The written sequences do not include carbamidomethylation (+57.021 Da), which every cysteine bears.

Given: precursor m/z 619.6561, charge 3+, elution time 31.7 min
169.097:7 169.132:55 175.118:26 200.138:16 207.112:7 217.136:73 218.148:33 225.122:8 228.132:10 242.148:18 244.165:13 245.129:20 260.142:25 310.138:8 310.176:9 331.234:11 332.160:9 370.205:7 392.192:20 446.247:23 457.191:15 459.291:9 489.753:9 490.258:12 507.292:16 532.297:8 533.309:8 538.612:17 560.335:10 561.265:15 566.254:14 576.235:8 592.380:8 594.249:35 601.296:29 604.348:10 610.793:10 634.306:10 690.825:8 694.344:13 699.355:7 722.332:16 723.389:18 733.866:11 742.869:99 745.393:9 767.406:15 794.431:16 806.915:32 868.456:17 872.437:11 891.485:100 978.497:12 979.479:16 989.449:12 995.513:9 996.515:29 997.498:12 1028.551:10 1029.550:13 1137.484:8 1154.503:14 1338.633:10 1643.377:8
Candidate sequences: {"IMKPTEEHPAYTQIAK": "firm"}
Modified residues: none
Formula: C83H133N21O25S
Calculated monoisotopic mass: 1855.9502 Da
Precursor mass error: -2.0 ppm
Matched intensity: 56%
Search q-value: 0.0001
Species: Homo sapiens
Peak labels:
ion	m/z
PA internal	169.097
y2-H2O	200.138
a2	217.136
y2	218.148
QI internal	242.148
b2	245.129
MK internal	260.142
y3	331.234
PAY internal	332.160
y8++	446.247
PTEE internal	457.191
y4	459.291
y5	560.335
PAYTQ internal	561.265
PTEEH internal	594.249
b12-H2O++	690.825
y12++	694.344
y6	723.389
y13-H2O++	733.866
y13++	742.869
y7	794.431
y14++	806.915
y15++	872.437
y8	891.485
y9	1028.551
y9 iso1	1029.550

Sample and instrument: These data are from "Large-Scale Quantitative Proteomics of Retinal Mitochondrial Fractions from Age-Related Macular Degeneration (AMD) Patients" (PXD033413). Source organism: Homo sapiens. Conditions of this sample: material: retinal pigment epithelium, organelle-enriched fraction; clinical group: early AMD (Minnesota Grading System stage 2). Digestion protease: trypsin. These spectra were measured on Orbitrap Fusion Lumos.